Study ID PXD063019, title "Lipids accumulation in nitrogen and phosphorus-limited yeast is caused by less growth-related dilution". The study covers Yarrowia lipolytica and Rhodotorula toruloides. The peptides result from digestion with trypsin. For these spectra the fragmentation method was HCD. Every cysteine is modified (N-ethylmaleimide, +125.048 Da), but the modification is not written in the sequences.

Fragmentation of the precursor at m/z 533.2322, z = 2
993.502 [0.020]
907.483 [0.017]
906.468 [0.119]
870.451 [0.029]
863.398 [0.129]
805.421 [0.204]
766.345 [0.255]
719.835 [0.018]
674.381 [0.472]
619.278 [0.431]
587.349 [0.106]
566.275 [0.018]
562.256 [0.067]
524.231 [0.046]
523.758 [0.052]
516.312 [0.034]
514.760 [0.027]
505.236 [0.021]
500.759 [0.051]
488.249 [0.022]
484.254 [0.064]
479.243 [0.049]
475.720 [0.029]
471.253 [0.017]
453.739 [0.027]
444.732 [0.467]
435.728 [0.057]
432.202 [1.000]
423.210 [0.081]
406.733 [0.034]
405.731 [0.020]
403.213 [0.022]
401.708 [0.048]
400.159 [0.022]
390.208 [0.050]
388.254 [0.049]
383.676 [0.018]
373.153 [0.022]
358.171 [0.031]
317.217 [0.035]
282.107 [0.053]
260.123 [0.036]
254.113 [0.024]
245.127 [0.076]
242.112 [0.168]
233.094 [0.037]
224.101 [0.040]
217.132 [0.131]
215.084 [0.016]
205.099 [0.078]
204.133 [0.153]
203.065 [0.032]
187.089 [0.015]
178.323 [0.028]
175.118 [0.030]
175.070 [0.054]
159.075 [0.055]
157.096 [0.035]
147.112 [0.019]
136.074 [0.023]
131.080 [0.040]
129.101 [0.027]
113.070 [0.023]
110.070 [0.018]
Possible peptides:
  DSPFGGDQSR (very high)
Bond coverage: 8 of 9
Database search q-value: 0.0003
Order not fixed by the main ion series: Q8-S9
Identified fragments:
* 175.118 = y1
* 390.208 = y3
* 505.236 = y4
* 562.256 = y5
* 619.278 = y6
* 766.345 = y7
* 383.676 = y7++
* 863.398 = y8
* 432.202 = y8++
* 475.720 = y9++
* 203.065 = b2
* 282.107 = b3-H2O
* 175.070 = a2
* 524.231 = parent-H2O++
* 217.132 = internal PF-CO
* 245.127 = internal PF